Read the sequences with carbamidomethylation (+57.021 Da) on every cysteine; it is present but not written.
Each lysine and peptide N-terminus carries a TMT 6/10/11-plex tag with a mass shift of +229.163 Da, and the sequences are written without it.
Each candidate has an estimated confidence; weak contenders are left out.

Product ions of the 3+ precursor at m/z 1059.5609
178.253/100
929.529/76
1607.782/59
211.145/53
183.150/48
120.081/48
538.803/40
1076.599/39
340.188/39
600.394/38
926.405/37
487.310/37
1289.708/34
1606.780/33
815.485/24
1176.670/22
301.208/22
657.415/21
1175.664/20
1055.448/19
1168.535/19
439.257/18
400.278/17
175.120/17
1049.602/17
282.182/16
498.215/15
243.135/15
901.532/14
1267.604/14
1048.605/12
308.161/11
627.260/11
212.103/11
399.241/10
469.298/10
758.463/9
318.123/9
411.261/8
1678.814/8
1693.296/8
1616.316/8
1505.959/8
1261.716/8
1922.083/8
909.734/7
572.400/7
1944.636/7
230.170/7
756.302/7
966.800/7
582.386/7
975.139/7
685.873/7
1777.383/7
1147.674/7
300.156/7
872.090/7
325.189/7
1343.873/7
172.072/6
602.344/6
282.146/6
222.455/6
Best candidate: AVSIGTGNFVNPLAPLEVIEGIEEYCR, probability 99%
Mods: only the fixed ones | Monoisotopic mass: 3175.6426 Da | Precursor error: +5.7 ppm | Share of listed intensity explained: 76% | Cleavages seen: 20 of 26 | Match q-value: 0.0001 | Source protein: Dihydroorotate dehydrogenase (pyrD, B8FT08) | Protein positions: 273-299 | Species: Desulfitobacterium hafniense | Order taken from the database: P12-A14, P15-E17, G21-I22, Y25-C26
Fragment matches: immonium F at 120.081, internal-GN at 172.072, y1 at 175.120, internal-PL-CO at 183.150, internal-PL at 211.145, internal-NP at 212.103, tag ion at 230.170, internal-LE at 243.135, internal-IEG-H2O at 282.146, internal-PLA at 282.182, internal-IEG at 300.156, b1 at 301.208, y2-NH3 at 318.123, internal-NPL at 325.189, internal-PLE at 340.188, b2 at 400.278, internal-PLEV at 439.257, b3-H2O at 469.298, b3 at 487.310, y3 at 498.215, a4 at 572.400, b4-H2O at 582.386, b4 at 600.394, y4 at 627.260, b5 at 657.415, y5 at 756.302, b6 at 758.463, b7 at 815.485, a8 at 901.532, y7 at 926.405, b8 at 929.529, a9 at 1048.605, y8 at 1055.448, b9 at 1076.599, a10 at 1147.674, y9 at 1168.535, b10 at 1175.664, b10 M+1 at 1176.670, a11 at 1261.716, y10 at 1267.604, b11 at 1289.708, y13 at 1606.780, y13 M+1 at 1607.782

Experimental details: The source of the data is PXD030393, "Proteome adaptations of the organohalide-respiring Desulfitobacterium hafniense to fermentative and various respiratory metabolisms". The sample analysed here came from Desulfitobacterium hafniense DCB-2. The proteins were cleaved with trypsin. The instrument in this experiment was Orbitrap Fusion Lumos; ions were fragmented by HCD.